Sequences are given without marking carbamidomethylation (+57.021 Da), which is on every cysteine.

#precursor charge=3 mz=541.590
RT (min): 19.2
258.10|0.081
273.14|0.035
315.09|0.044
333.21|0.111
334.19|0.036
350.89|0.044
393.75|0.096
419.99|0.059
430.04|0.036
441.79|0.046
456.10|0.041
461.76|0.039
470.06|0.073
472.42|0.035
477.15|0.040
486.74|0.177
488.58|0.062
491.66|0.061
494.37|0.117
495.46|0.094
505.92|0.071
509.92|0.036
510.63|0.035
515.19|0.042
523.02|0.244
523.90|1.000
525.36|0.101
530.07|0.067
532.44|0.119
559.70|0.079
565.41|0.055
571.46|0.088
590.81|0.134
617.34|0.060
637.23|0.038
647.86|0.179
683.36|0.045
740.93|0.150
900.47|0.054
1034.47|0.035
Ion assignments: 258.10: b3; 315.09: y3-H2O; 333.21: y3; 441.79: y8-H2O 2+; 486.74: y9 2+; 494.37: y14 3+; 515.19: b6; 571.46: y5; 647.86: y12 2+; 683.36: y13 2+; 740.93: y14 2+; 900.47: y8; 1034.47: b11-H2O
Best candidate: AADADAHADLTTHGTR (almost certain)
PTMs: none
Monoisotopic mass: 1621.7445 Da
Source protein: Tetrapyrrole methylase, putative precorrin-3 methylase, CbiF (H641_08797, U1GEG9)

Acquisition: The sample derives from Cutibacterium granulosum DSM 20700. Protease used: trypsin. Recorded with CID fragmentation (instrument: Orbitrap Fusion Lumos). Fragment m/z values are accurate only to about 0.5.